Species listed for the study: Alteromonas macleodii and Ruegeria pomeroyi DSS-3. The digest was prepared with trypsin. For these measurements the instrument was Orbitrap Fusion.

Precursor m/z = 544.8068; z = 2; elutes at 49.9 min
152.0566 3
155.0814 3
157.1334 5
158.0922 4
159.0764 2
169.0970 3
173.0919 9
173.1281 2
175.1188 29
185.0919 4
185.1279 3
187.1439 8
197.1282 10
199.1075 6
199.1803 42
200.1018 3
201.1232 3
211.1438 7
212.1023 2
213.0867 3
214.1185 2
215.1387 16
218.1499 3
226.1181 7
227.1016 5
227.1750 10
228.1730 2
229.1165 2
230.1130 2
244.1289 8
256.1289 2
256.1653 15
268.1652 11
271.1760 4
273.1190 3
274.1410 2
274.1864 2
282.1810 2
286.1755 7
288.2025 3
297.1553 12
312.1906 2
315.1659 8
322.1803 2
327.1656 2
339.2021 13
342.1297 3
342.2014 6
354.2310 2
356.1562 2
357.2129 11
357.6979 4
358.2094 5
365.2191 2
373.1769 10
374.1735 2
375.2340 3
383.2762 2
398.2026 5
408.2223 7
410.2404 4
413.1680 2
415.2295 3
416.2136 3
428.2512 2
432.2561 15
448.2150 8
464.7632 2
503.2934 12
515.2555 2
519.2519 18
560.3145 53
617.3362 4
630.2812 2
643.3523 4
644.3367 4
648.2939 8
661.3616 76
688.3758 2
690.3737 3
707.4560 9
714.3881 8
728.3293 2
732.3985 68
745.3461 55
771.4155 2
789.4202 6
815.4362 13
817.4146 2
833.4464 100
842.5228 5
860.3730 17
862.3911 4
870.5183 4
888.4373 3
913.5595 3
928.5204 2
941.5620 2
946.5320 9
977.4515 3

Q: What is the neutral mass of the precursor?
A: The expression (m/z − 1.00728) × 2 evaluates to 1087.599 Da.

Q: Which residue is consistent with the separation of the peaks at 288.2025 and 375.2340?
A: The interval measures 87.0315 and matches serine (S), residue mass 87.0320.

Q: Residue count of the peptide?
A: It has 12 residues.

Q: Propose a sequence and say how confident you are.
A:
#1 AAITATGAGSIR (0.99)

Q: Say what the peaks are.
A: 833.4464 [y9]; 661.3616 [y7]; 732.3985 [y8]; 560.3145 [y6]; 175.1188 [y1]; 215.1387 [int IT]; 432.2561 [y4]; 256.1653 [b3]; 815.4362 [y9-H2O]; 339.2021 [b4-H2O]; 503.2934 [y5]; 357.2129 [b4]; 268.1652 [int AIT-H2O]; 197.1282 [int IT-H2O]; 946.5320 [y10]; 173.0919 [int TA]; 187.1439 [int IT-CO]; 408.2223 [y9-H2O^2]; 286.1755 [int AIT]; 157.1334 [int AI-CO]; 358.2094 [y3-NH3]; 158.0922 [y1-NH3]; 357.6979 [y8-H2O^2]; 643.3523 [y7-H2O]; 271.1760 [y2-NH3]; 410.2404 [b5-H2O]; 644.3367 [y7-NH3]; 415.2295 [y4-NH3]; 201.1232 [int SI]; 288.2025 [y2]; 185.1279 [int AI]; 155.0814 [int TA-H2O]; 375.2340 [y3]; 273.1190 [int GAGS]; 464.7632 [y10-H2O^2]; 256.1289 [int TAT-H2O]; 212.1023 [int ATG-H2O]; 228.1730 [a3]; 274.1410 [int TAT]; 428.2512 [b5]; 322.1803 [y7-H2O^2]; 230.1130 [int ATG]; 928.5204 [y10-H2O]; 159.0764 [int TG]; 173.1281 [int SI-CO]
Probable co-eluting peptide: LIDPEAGTDR (2+), giving 227.1750 [b2]; 342.2014 [b3]; 448.2150 [y4]; 519.2519 [y5]; 648.2939 [y6]; 745.3461 [y7]; 860.3730 [y8]